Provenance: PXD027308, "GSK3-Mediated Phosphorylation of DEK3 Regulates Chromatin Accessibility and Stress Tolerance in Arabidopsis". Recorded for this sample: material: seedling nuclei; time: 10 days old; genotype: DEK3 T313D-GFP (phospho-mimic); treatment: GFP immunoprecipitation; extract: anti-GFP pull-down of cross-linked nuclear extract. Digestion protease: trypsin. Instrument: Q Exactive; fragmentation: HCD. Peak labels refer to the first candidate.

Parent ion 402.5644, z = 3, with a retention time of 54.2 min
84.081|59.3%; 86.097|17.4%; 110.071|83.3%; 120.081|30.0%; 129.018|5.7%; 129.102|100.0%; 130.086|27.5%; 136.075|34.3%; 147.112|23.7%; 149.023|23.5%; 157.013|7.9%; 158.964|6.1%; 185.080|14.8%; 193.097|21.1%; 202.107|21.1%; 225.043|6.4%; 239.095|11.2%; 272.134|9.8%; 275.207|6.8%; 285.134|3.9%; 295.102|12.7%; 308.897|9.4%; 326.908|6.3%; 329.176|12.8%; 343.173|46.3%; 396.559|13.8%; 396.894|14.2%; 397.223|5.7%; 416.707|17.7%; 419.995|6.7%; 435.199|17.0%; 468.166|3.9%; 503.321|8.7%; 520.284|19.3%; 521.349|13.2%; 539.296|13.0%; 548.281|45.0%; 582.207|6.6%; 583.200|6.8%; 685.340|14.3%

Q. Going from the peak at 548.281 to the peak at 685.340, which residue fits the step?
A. A difference of 137.059 is observed; it matches histidine (H), residue mass 137.059.

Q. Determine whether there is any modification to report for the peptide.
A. No.

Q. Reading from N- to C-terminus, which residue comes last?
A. Lysine (K).

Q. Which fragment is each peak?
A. 147.112 is y1, 275.207 is y2, 272.134 is b2, 435.199 is b3, 548.281 is b4, 685.340 is b5, 343.173 is b5(2+), 416.707 is b6(2+), 129.102 is y1-H2O, 130.086 is y1-NH3, 520.284 is a4, 396.559 is precursor-H2O(3+), 285.134 is HF internal, 84.081 is immonium K-NH3, 86.097 is immonium L/I, 110.071 is immonium H, 120.081 is immonium F, 136.075 is immonium Y, 396.894 is precursor-H2O(3+) M+1

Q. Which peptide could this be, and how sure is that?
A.
- RDYLHFVKK | 0.99

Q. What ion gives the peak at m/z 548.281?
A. The peak at m/z 548.281 is b4: the first 4 residues (RDYL), charge 1+.

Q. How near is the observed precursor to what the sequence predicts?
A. By calculation the m/z is 402.5645, which means an error of -0.3 ppm.

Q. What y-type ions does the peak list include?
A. y1 and y2.

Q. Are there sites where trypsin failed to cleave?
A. 2 missed: after R1 and K8.